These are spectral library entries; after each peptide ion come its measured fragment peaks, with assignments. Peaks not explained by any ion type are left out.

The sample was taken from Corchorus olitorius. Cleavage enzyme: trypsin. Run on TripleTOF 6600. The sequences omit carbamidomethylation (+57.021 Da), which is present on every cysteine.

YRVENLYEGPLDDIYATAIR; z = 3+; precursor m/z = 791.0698
235.11	13 [YA internal]
303.15	16 [b2-NH3]
326.17	11 [PLD internal]
460.29	11 [y4]
531.33	54 [y5]
532.32	13 [y5 isotope]
662.32	24 [b5]
694.38	999 [y6]
747.41	28 [a6]
775.41	75 [b6]
807.45	71 [y7]
910.47	21 [a7]
922.47	54 [y8]
938.48	47 [b7]
1037.49	53 [y9]
1038.52	19 [y9 isotope]
1067.52	249 [b8]
1096.55	11 [a9]
1124.52	199 [b9]
1150.62	27 [y10]
1247.67	22 [y11]
1304.65	25 [y12]
1433.73	17 [y13]
1564.73	18 [b13]
Confidence: almost certain, 99%